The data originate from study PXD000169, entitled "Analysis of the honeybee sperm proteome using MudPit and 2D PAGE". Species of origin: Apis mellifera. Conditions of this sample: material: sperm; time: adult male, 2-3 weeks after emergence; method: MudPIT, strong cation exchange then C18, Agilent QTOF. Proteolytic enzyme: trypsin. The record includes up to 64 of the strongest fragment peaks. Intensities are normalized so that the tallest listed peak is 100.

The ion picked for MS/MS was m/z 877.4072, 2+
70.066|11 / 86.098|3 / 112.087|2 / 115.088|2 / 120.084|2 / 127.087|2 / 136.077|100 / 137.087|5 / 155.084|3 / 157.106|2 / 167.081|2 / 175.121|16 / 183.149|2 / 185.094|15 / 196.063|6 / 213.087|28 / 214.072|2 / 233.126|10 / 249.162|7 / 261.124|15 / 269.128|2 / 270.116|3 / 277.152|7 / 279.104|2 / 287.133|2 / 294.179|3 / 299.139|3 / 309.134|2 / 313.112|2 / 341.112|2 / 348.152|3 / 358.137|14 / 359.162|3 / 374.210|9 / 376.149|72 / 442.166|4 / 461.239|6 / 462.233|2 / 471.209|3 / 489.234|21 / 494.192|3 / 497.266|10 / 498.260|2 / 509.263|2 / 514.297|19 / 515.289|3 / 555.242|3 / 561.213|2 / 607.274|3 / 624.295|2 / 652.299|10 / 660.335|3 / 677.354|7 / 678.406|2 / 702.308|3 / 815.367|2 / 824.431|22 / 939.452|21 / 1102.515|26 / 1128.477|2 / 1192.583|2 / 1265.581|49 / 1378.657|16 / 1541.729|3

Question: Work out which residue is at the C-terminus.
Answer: Arginine (R).

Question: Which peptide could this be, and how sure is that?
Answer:
1) DPYLYYDFYPLER: near certain, 99%

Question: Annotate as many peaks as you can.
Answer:
immonium P: 70.066
immonium L/I: 86.098
immonium R-NH3: 112.087
immonium Y: 136.077
y1-H2O: 157.106
y1: 175.121
a2: 185.094
b2: 213.087
PY-CO internal: 233.126
YL-CO internal: 249.162
PY internal: 261.124
YL internal: 277.152
y2-NH3: 287.133
a3: 348.152
b3-H2O: 358.137
PYL internal: 374.210
b3: 376.149
YYD internal: 442.166
a4: 461.239
b4: 489.234
y4-NH3: 497.266
y4-NH3 M+1: 498.260
y4: 514.297
LYYD internal: 555.242
y9-H2O^2: 624.295
b5: 652.299
y5-NH3: 660.335
y5: 677.354
b6: 815.367
y6: 824.431
y7: 939.452
y8: 1102.515
y9: 1265.581
y10: 1378.657
y11: 1541.729

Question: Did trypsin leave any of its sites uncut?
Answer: No.

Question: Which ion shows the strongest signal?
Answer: Assignment for m/z 136.077: immonium Y, i.e. the immonium ion of tyrosine.